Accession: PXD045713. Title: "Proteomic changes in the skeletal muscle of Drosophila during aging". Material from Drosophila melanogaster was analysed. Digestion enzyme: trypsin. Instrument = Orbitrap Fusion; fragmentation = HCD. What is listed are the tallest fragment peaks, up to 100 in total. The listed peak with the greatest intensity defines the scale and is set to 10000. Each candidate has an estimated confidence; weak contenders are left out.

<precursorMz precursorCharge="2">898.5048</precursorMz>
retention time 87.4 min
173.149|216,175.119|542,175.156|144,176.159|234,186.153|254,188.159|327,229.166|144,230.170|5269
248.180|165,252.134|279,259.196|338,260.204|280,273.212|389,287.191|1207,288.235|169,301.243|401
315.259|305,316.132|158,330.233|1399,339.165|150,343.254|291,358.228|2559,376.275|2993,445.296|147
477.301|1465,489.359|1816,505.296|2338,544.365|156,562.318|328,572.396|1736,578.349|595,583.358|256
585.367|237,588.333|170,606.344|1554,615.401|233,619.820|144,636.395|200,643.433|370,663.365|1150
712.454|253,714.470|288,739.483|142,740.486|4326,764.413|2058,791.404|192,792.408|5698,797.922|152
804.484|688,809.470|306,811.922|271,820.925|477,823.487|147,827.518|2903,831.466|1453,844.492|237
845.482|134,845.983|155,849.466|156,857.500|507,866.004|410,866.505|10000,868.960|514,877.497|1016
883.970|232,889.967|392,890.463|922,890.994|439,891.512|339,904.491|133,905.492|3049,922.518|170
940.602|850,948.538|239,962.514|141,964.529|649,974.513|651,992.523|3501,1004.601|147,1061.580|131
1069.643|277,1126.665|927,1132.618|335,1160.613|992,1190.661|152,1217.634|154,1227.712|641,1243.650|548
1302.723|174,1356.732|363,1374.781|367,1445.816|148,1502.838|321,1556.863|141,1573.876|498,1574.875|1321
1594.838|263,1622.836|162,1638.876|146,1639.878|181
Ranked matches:
- [+229.1629]-GAFTGEISPAM[+15.9949]LK[+229.1629]	99%
Elemental formula: C75[13C]8H136N16[15N]2O23S | Calculated mass: 1794.9956 Da | Intensity explained: 79% | From protein: Triosephosphate isomerase (Tpi, P29613) | Residues: 71-83 | Protein's organism: Drosophila melanogaster
Assignments: 230.170 = cleaved tag, 259.196 = a1, 287.191 = b1, 316.132 = internal PAM[+15.9949], 330.233 = a2, 358.228 = b2, 376.275 = y1, 477.301 = a3, 489.359 = y2, 505.296 = b3, 572.396 = y3-CH4SO, 578.349 = a4, 588.333 = b4-H2O, 606.344 = b4, 636.395 = y3, 643.433 = y4-CH4SO, 663.365 = b5, 740.486 = y5-CH4SO, 764.413 = a6, 792.408 = b6, 804.484 = y5, 827.518 = y6-CH4SO, 866.505 = p-CH4SO^2, 877.497 = a7, 891.512 = y6, 905.492 = b7, 940.602 = y7-CH4SO, 964.529 = a8, 974.513 = b8-H2O, 992.523 = b8, 1004.601 = y7, 1069.643 = y8-CH4SO, 1126.665 = y9-CH4SO, 1132.618 = a10, 1160.613 = b10, 1190.661 = y9, 1227.712 = y10-CH4SO, 1243.650 = b11-CH4SO, 1356.732 = b12-CH4SO, 1374.781 = y11-CH4SO, 1445.816 = y12-CH4SO